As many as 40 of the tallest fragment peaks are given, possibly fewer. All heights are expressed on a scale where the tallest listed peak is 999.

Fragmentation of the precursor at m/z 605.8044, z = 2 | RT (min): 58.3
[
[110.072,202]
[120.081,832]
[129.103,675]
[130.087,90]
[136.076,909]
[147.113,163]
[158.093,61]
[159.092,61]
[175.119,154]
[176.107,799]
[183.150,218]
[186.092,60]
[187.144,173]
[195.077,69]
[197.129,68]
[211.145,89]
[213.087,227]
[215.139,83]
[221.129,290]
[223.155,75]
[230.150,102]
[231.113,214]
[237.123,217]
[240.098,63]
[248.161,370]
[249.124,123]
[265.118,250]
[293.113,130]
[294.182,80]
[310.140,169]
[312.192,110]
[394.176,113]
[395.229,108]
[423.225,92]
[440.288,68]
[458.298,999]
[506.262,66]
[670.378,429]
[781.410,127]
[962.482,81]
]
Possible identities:
* FTYEPDPITK (high)
Bonds covered: 5 of 9
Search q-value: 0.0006
Protein: Signal transducer and activator of transcription 1 (Stat1, P42225)
Residues: 287-296
Protein's organism: Mus musculus
Neutral mass: 1209.594 Da
Assignments: 147.113 is y1, 248.161 is y2, 458.298 is y4, 670.378 is y6, 962.482 is y8, 249.124 is b2, 129.103 is y1-H2O, 130.087 is y1-NH3, 230.150 is y2-H2O, 440.288 is y4-H2O, 781.410 is y7-H2O, 231.113 is b2-H2O, 394.176 is b3-H2O, 221.129 is a2, 183.150 is internal PI-CO, 187.144 is internal IT-CO, 197.129 is internal IT-H2O, 211.145 is internal PI, 213.087 is internal PD, 215.139 is internal IT, 237.123 is internal TY-CO, 265.118 is internal TY, 293.113 is internal YE, 294.182 is internal PIT-H2O, 310.140 is internal PDP, 312.192 is internal PIT, 423.225 is internal PDPI, 120.081 is immonium F, 136.076 is immonium Y

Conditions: The sample is from Mus musculus. Sample details: strain: C57BL/6J; material: isolated lung alveolar type 2 cells; genotype: Sftpc I73T knock-in with Emc3 deletion in AT2 cells (I73T/CreERT;Emc3 flox/flox). Proteins were digested with trypsin. Tandem mass spectra were obtained on Q Exactive HF by means of HCD fragmentation.